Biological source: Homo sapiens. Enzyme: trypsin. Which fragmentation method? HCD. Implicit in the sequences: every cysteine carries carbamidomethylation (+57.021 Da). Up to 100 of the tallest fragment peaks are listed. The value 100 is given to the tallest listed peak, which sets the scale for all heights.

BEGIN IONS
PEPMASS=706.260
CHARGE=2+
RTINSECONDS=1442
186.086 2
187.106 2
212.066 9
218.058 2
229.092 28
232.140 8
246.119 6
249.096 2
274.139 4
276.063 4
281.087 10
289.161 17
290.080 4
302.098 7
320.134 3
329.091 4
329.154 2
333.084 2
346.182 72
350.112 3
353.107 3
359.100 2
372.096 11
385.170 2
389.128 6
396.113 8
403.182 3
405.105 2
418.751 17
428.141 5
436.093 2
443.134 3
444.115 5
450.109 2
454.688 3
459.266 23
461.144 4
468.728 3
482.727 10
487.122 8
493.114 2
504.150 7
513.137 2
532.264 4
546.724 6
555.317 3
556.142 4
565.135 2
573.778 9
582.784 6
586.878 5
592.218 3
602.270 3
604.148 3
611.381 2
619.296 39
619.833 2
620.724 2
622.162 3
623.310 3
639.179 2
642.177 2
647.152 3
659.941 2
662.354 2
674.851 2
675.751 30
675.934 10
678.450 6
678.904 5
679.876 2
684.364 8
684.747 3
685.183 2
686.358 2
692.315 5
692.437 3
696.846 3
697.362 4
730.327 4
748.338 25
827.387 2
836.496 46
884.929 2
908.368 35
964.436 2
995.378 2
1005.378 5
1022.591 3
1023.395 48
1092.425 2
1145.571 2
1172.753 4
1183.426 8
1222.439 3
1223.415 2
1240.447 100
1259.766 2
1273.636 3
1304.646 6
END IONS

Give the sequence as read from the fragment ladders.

Precursor neutral mass is 1410.505 Da (m/z 706.260, charge state 2+).

Series: y; read from: C-terminus; start: water plus a proton (19.018):
y2 232.140: +213.122 = a gap that may be G + R, or N + V (this step gives no order)
y3 289.161: +57.021 = G
y4 346.182: +57.021 = G
y5 459.266: +113.084 = L/I
y6 619.296: +160.030 = C(+57.02)
y7 748.338: +129.042 = E
y8 908.368: +160.030 = C(+57.02)
y9 1023.395: +115.027 = D
y10 1183.426: +160.031 = C(+57.02)
y11 1240.447: +57.021 = G
Step from the last y ion to MH+: 171.07 = a gap that may be G + N (this step gives no order)

In the b series, reading runs from the N-terminus and begins at a proton (1.007):
b2 229.092: +228.085 = a gap that may be M + P, or N + N (this step gives no order)
b4 504.150: +275.058 = a gap that may be C(+57.02) + D (this step gives no order)

Combined: [171.07 Da]GCDCECLGG[213.122 Da]. These steps give only the mass of each gap. Any L could be I.

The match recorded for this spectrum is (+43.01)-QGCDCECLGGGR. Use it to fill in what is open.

- (+43.01)-Q: calculated 171.064, observed 171.07
- GR: calculated 213.123, observed 213.122
Total: 1410.507 Da calculated, 1410.505 Da from the precursor.

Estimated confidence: confident, 99%
Marked peaks:
- b2-NH3, 212.066
- GC internal, 218.058
- b2, 229.092
- y2, 232.140
- CD internal, 276.063
- y3, 289.161
- CE internal, 290.080
- y4-NH3, 329.154
- GCD internal, 333.084
- y4, 346.182
- b3-NH3, 372.096
- DCE internal, 405.105
- CDC internal, 436.093
- CEC internal, 450.109
- y8++, 454.688
- y5, 459.266
- b4-NH3, 487.122
- GCDC internal, 493.114
- b4, 504.150
- CDCE internal, 565.135
- y10++, 592.218
- y6-NH3, 602.270
- y6, 619.296
- y11++, 620.724
- b5-NH3, 647.152
- y7-H2O, 730.327
- y7, 748.338
- y8, 908.368
- y9-H2O, 1005.378
- y9, 1023.395
- y10, 1183.426
- y11-H2O, 1222.439
- y11-NH3, 1223.415
- y11, 1240.447